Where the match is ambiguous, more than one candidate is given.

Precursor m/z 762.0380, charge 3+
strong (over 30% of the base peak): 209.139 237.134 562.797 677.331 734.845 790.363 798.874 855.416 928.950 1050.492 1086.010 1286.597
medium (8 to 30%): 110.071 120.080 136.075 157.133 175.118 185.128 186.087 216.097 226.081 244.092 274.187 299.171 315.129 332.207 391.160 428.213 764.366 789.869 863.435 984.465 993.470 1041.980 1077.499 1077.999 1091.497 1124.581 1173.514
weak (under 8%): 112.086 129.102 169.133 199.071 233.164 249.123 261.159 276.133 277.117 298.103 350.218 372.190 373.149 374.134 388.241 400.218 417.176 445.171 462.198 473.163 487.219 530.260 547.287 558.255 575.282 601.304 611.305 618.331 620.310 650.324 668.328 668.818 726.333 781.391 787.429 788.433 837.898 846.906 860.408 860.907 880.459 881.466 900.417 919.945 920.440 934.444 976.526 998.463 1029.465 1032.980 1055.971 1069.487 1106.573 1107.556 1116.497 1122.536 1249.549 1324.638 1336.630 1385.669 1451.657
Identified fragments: immonium R-NH3 (112.086) | immonium F (120.080) | immonium Y (136.075) | a2 (157.133) | y1 (175.118) | b2 (185.128) | AN internal (186.087) | NE-CO internal (216.097) | NE-H2O internal (226.081) | FL-CO internal (233.164) | NE internal (244.092) | EF-CO internal (249.123) | FL internal (261.159) | EF internal (277.117) | b3 (299.171) | ANE internal (315.129) | NEF-H2O internal (373.149) | y3 (388.241) | NEF internal (391.160) | a4 (400.218) | b4 (428.213) | ANEF internal (462.198) | QDND internal (473.163) | a5 (547.287) | b5-NH3 (558.255) | y9++ (562.797) | b5 (575.282) | y5-NH3 (601.304) | y10-H2O++ (611.305) | y5 (618.331) | y10++ (620.310) | y11-H2O++ (668.328) | y11-NH3++ (668.818) | y11++ (677.331) | y12-NH3++ (726.333) | y12++ (734.845) | y6-NH3 (764.366) | y6 (781.391) | y13-H2O++ (789.869) | y13-NH3++ (790.363) | y13++ (798.874) | y14-NH3++ (846.906) | y14++ (855.416) | y7-NH3 (863.435) | y7 (880.459) | y15-H2O++ (919.945) | y15-NH3++ (920.440) | y15++ (928.950) | y8-NH3 (976.526) | y16-H2O++ (984.465) | y16++ (993.470) | y17-NH3++ (1041.980) | y17++ (1050.492) | y18-NH3++ (1077.499) | y18-NH3++ iso1 (1077.999) | y18++ (1086.010) | y9-H2O (1106.573) | y9-NH3 (1107.556) | y9 (1124.581) | y11-NH3 (1336.630) | y12-NH3 (1451.657)
Sequence: IANEFLQDNDMIVYTEGRR (prob. 99%)
Explained intensity: 74%
Bonds covered: 15 of 18
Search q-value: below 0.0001
Stretches of unproven order: M11-I12, T15-E16, G17-R18

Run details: The material is from Prevotella intermedia ATCC 25611 = DSM 20706. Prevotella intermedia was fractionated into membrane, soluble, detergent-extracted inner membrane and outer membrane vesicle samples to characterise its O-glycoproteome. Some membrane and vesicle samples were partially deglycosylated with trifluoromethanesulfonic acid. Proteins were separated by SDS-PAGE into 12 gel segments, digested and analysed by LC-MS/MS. Sample conditions: strain: ATCC 25611. The protein sample was treated with trypsin for digestion. Mass spectrometer used: Orbitrap Fusion Lumos.